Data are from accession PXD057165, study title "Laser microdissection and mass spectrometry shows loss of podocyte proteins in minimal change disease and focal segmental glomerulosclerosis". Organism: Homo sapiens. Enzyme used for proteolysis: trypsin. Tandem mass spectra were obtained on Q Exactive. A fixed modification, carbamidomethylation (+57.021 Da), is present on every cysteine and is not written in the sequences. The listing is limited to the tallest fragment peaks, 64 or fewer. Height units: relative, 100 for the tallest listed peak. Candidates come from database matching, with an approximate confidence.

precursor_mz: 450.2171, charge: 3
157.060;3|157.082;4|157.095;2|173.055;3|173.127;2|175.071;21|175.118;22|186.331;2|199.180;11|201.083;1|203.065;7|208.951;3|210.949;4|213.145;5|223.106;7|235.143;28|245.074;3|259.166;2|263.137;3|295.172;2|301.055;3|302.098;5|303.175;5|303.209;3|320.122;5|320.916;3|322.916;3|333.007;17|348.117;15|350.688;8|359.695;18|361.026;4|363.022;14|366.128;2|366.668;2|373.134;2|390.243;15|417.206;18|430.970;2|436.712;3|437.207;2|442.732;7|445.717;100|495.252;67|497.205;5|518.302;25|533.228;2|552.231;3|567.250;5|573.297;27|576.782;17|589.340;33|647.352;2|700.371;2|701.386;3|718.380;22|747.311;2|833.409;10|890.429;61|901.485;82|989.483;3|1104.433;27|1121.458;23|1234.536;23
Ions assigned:
* 175.118 = y1
* 295.172 = y5 2+
* 350.688 = y6-H2O 2+
* 359.695 = y6 2+
* 417.206 = y7 2+
* 436.712 = y8-H2O 2+
* 437.207 = y8-NH3 2+
* 445.717 = y8 2+
* 495.252 = y9 2+
* 518.302 = y4
* 589.340 = y5
* 700.371 = y6-H2O
* 718.380 = y6
* 833.409 = y7
* 890.429 = y8
* 989.483 = y9
Plausible peptides:
1) DLMVGDEASE[Methyl]LR (fairly confident, 85%)
Mods: methylation on E10 | Chemical formula: C55H93N15O22S | Mass error: -3.4 ppm | Matched intensity: 47% | Bond coverage: 7 of 11 | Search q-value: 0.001 | Source protein: Actin-related protein 2 (ACTR2, P61160) | Residues: 54-65 | Organism: Homo sapiens